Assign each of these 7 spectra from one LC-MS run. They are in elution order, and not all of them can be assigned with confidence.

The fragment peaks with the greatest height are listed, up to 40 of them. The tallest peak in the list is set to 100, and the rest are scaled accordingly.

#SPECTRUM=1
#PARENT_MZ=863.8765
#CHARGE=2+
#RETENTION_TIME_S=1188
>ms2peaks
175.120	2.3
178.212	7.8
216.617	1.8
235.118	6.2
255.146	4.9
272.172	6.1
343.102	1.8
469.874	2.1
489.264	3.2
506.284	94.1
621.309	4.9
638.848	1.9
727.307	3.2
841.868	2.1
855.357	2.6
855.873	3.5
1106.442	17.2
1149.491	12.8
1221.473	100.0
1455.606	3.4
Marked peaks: 175.120 [y1]; 235.118 [int(PH)]; 255.146 [y2-NH3]; 272.172 [y2]; 489.264 [y4-NH3]; 506.284 [y4]; 621.309 [y5]; 727.307 [b7]; 855.357 [precursor-NH3(2+)]; 1106.442 [b10]; 1221.473 [b11]; 1455.606 [b13]
Possible identities:
1. GFSANVEYTDDPHPR, carrying a sodium ion in place of a proton (+21.982 Da) at an undetermined site	0.40
2. another sequence or form	0.60

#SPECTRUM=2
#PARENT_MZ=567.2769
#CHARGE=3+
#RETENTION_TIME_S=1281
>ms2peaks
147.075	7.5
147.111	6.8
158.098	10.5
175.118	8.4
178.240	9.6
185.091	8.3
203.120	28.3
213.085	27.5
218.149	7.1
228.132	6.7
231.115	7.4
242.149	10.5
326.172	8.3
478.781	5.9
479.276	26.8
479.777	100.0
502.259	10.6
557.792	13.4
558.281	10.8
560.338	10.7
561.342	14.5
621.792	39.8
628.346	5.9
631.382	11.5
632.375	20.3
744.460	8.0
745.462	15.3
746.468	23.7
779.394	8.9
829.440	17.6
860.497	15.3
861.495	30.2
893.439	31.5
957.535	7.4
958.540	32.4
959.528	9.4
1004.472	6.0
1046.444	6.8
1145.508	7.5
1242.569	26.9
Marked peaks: 147.111 [y1]; 203.120 [a2]; 231.115 [b2]; 621.792 [y11(2+)]; 1046.444 [y9]; 1145.508 [y10]; 1242.569 [y11]
Possible identities:
1. MVGAVPVDGYQHT(-18.01)ESK	0.15
2. MVGAVPVD(-18.01)GYQHTESK	0.10
3. MVGAVPVDGYQHTES(-18.01)K	0.10
4. another sequence or form	0.65
The fragments leave the site open.

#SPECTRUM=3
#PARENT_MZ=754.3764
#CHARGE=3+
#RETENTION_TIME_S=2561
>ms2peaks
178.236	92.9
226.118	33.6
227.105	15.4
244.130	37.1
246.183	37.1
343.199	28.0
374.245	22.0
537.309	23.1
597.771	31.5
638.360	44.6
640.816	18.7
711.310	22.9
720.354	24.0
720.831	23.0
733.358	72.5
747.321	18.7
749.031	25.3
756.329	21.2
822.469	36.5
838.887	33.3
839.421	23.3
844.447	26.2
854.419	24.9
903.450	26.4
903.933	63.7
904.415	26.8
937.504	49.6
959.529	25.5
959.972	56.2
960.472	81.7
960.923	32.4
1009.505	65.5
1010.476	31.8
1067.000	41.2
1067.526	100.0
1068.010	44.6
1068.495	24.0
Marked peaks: 226.118 [b2-H2O]; 227.105 [b2-NH3]; 244.130 [b2]; 246.183 [y2]; 343.199 [b3]; 374.245 [y3]; 537.309 [y4]; 597.771 [b11-NH3(2+)]; 638.360 [y5]; 711.310 [b13-H2O(2+)]; 747.321 [b14-NH3(2+)]; 822.469 [y7]; 854.419 [b16-NH3(2+)]; 937.504 [y8]; 959.972 [y17(2+)]; 960.472 [y17(2+) M+1]; 1009.505 [y18(2+)]; 1010.476 [b9]; 1067.000 [y19(2+)]
Possible identities:
1. KDVLEANSMNSIDAITYQVK, carrying a sodium ion in place of a proton (+21.982 Da) at an undetermined site	0.90
Protein match: Cytochrome c6 (petJ, M9PRP8)

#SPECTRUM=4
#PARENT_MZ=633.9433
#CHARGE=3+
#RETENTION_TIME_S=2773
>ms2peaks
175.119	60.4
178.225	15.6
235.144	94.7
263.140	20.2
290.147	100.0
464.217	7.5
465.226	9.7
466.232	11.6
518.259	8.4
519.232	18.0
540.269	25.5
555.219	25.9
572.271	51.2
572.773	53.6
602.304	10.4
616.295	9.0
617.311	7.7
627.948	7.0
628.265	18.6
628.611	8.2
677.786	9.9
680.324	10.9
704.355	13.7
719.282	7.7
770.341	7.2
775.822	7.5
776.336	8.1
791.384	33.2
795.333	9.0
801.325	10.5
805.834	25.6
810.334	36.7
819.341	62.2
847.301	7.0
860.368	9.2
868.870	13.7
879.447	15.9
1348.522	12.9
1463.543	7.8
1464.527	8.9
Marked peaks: 175.119 [y1]; 235.144 [a2]; 263.140 [b2]; 290.147 [y2]; 518.259 [y4]; 627.948 [precursor-H2O(3+)]; 628.265 [precursor-NH3(3+)]; 704.355 [y6]; 775.822 [y14(2+)]; 791.384 [y7]; 810.334 [y15-H2O(2+)]; 819.341 [y15(2+)]; 860.368 [y16-NH3(2+)]; 868.870 [y16(2+)]
Possible identities:
1. YVSYAMIAGDSSVLDDR + a calcium ion in place of two protons (+37.947 Da) (site open)	0.90

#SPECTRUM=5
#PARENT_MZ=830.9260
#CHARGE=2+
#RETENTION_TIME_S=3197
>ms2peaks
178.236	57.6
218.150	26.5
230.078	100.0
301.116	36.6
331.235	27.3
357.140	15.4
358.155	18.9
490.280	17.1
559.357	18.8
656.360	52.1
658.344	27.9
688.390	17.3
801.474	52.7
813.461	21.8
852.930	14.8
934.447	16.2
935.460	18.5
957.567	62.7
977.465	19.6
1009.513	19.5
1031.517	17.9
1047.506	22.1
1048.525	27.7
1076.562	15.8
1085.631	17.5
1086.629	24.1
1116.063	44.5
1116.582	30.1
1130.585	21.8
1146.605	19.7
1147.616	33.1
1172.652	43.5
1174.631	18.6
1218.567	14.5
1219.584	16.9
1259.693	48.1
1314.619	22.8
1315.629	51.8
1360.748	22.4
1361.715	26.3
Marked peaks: 218.150 [y2]; 230.078 [b2]; 301.116 [b3]; 331.235 [y3]; 688.390 [y6]; 801.474 [y7]; 957.567 [y9]; 1085.631 [y10]; 1172.652 [y11]; 1259.693 [y12]; 1360.748 [y13]
Possible identities:
1. NN(+0.98)ATSSQGVLEDILAK	0.70
2. N(+0.98)NATSSQGVLEDILAK	0.30
The fragments leave the site open.
Protein match: Uncharacterized protein (I4F81_004686, A0ACC3BW14)

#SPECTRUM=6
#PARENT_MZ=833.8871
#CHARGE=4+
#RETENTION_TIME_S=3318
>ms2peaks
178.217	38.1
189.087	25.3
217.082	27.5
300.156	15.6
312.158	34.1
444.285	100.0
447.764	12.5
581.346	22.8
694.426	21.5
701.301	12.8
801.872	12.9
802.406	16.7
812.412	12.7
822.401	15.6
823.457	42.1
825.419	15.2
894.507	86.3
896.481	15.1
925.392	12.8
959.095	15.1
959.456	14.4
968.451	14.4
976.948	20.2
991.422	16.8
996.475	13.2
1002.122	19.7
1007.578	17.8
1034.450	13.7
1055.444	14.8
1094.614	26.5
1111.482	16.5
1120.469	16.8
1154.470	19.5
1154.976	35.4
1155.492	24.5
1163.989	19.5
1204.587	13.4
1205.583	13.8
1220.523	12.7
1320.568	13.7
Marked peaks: 189.087 [a2]; 217.082 [b2]; 300.156 [int(IEG)]; 312.158 [b3-H2O]; 444.285 [y4]; 447.764 [y8(2+)]; 581.346 [y5]; 694.426 [y6]; 823.457 [y7]; 894.507 [y8]; 968.451 [y18-NH3(2+)]; 976.948 [y18(2+)]; 991.422 [b17(2+)]; 1007.578 [y9]; 1034.450 [y19(2+)]; 1055.444 [b19(2+)]; 1094.614 [y10]; 1154.470 [b21-H2O(2+)]; 1154.976 [b21-NH3(2+)]
Possible identities:
1. DTIEGLVDYMKDPTSYDGAESIAELHPSIK plus a calcium ion in place of two protons (+37.947 Da), site not determined	0.40
2. another sequence or form	0.60

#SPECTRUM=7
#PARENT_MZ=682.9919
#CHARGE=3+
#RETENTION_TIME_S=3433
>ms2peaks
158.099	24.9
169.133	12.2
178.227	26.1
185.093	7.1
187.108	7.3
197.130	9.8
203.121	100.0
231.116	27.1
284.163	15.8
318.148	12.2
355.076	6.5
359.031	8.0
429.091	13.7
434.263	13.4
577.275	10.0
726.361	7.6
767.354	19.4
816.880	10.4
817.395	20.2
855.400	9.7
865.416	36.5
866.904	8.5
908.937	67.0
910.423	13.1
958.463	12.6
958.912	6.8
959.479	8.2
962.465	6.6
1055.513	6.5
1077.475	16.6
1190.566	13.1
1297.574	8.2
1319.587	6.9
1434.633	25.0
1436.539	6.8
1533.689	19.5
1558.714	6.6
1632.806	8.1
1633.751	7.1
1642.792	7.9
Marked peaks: 169.133 [int(PV-CO)]; 185.093 [int(SP)]; 187.108 [int(VS)]; 197.130 [int(PV)]; 203.121 [a2]; 231.116 [b2]; 284.163 [int(VSP)]; 318.148 [b3]; 434.263 [y4]; 577.275 [y15(3+)]; 726.361 [y6]; 767.354 [y13(2+)]; 816.880 [y14(2+)]; 855.400 [y7]; 865.416 [y15(2+)]; 908.937 [y16(2+)]; 958.463 [y17(2+)]; 1077.475 [y9]; 1190.566 [y10]; 1319.587 [y11]; 1434.633 [y12]; 1533.689 [y13]
Possible identities:
1. MVSPVVDEIAEEYESSIK with a sodium ion in place of a proton (+21.982 Da) (unlocalised)	0.90
Protein match: Thioredoxin (trxA, P50254)

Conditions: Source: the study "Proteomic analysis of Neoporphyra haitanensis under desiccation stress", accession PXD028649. The sample derives from Pyropia haitanensis. Freeze-dried thalli lysed in SDT buffer, acetone-precipitated, trypsin-digested, desalted; peptides fractionated and analysed by nano-LC (Easy-nLC 1200, PepMap C18) MS/MS on an Orbitrap Fusion Lumos; label-free quantification. Experimental condition: material: thalli; treatment: desiccation to 5% relative water content. The protease here was trypsin. Instrument used: Orbitrap Fusion Lumos. Fragmentation used: HCD.